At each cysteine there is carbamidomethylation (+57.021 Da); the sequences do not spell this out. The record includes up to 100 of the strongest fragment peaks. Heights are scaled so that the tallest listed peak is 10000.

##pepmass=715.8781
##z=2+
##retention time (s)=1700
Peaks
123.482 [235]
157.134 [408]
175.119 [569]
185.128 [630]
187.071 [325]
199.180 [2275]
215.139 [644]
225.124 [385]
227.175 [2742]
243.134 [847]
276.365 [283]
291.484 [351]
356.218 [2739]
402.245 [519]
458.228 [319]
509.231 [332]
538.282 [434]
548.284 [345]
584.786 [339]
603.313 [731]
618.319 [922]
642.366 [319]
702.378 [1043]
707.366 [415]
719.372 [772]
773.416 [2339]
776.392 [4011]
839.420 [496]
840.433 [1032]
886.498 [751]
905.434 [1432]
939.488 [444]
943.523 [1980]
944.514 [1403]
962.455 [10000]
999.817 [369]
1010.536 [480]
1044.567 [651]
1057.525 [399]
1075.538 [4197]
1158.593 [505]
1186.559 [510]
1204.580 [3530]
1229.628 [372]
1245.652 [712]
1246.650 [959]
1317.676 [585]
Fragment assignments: [(175.119, "y1"), (402.245, "y3"), (618.319, "y5"), (719.372, "y6"), (776.392, "y7"), (905.434, "y8"), (962.455, "y9"), (1075.538, "y10"), (1204.580, "y11"), (1317.676, "y12"), (227.175, "b2"), (356.218, "b3"), (1057.525, "y10-H2O"), (1186.559, "y11-H2O"), (199.180, "a2"), (707.366, "p-NH3++"), (187.071, "int GE"), (215.139, "int LE-CO"), (225.124, "int LE-H2O"), (243.134, "int LE")]
Potential peptides:
#1 ILEIGEGTSEVQR	0.99
Calculated monoisotopic mass: 1429.7413 Da
Precursor mass error: +0.3 ppm
Bond coverage: 10 of 12
Protein match: Acyl-CoA dehydrogenase (mmgC1, A0A0D8FYY9)
Location: 355-367
Protein's organism: Ferrimicrobium acidiphilum
Precursor neutral mass: 1429.742 Da
Residues the ladder does not order: S9-E10, V11-Q12

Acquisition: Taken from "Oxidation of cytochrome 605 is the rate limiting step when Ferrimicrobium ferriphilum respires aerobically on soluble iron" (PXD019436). The material is from Ferrimicrobium acidiphilum DSM 19497. Conditions of this sample: strain: DSM 19497; material: cells. Digestion protease: trypsin. Spectra were acquired by HCD fragmentation; the instrument was Orbitrap Fusion.